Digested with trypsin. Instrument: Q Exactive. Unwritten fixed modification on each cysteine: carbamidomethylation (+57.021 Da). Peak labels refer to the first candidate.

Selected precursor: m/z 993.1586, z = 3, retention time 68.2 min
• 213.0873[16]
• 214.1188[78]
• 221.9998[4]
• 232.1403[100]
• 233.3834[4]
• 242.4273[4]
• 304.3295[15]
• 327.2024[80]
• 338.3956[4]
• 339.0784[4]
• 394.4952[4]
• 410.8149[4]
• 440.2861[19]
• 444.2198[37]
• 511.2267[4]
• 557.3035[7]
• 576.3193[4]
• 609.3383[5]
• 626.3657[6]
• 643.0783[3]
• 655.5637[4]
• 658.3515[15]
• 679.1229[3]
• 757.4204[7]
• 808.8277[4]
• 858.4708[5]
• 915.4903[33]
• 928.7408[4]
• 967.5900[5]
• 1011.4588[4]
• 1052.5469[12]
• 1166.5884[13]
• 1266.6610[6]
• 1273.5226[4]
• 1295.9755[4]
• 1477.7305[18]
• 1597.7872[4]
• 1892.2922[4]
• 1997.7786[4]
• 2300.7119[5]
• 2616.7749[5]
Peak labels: 232.1403 = y2, 444.2198 = y4, 557.3035 = y5, 658.3515 = y6, 757.4204 = y7, 858.4708 = y8, 915.4903 = y9, 1052.5469 = y10, 1166.5884 = y11, 1477.7305 = y14, 214.1188 = b2, 327.2024 = b3, 440.2861 = b4, 626.3657 = b5, 1597.7872 = b14, 609.3383 = b5-NH3, 213.0873 = internal PD
Peptide: NVIIWGNHSSTQYPDVNHGTVTLPDGR (0.99)
Modifications: none
Backbone bonds with an ion: 15 of 26
Observed mass: 2976.454 Da
Residues whose order the peaks leave open: N1-V2, G6-Y13, D15-V16, P24-D25, G26-R27